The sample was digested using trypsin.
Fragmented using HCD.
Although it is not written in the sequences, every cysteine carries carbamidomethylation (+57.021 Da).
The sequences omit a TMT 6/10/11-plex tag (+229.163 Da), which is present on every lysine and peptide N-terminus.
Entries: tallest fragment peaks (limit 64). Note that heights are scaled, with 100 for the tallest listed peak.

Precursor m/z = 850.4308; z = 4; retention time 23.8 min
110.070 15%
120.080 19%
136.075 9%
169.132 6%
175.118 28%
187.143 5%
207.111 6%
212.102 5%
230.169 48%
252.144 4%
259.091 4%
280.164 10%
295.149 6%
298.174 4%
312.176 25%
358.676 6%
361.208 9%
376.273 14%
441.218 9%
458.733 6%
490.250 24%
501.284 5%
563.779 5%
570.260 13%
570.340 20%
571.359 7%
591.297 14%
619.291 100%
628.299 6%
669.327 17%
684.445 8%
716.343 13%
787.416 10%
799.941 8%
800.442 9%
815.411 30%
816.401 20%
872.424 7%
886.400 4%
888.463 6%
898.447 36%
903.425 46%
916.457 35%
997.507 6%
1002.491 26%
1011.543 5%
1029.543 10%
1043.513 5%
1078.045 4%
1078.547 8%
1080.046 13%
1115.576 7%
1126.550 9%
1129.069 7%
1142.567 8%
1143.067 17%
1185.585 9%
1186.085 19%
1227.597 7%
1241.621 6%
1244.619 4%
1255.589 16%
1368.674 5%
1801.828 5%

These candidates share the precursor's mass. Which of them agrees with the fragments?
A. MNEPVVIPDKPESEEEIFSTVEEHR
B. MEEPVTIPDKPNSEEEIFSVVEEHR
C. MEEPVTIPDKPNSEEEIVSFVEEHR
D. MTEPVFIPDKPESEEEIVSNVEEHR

C, MEEPVTIPDKPNSEEEIVSFVEEHR. For the b and y ions, the match counts are 6 for A, 20 for B, 22 for C and 8 for D.

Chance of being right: 99%
Labelled peaks:
mz,ion
110.070,imm. H
120.080,imm. F
175.118,y1
212.102,internal PN
230.169,tag ion
259.091,internal EE
280.164,internal PVT-H2O
295.149,y2-NH3
298.174,internal PVT
312.176,y2
361.208,b1
441.218,y3
490.250,b2
570.260,y4
570.340,internal PDK
591.297,a3
619.291,b3
669.327,y5
716.343,b4
787.416,a5
799.941,b10^2+
800.442,b10^2+ iso1
815.411,b5
816.401,y6
886.400,y7-NH3
888.463,a6
898.447,b6-H2O
903.425,y7
916.457,b6
1002.491,y8
1029.543,b7
1078.045,b15^2+
1078.547,b15^2+ iso1
1115.576,y9
1142.567,b16^2+
1143.067,b16^2+ iso1
1185.585,y18^2+
1186.085,y18^2+ iso1
1227.597,y10-NH3
1241.621,b9
1244.619,y10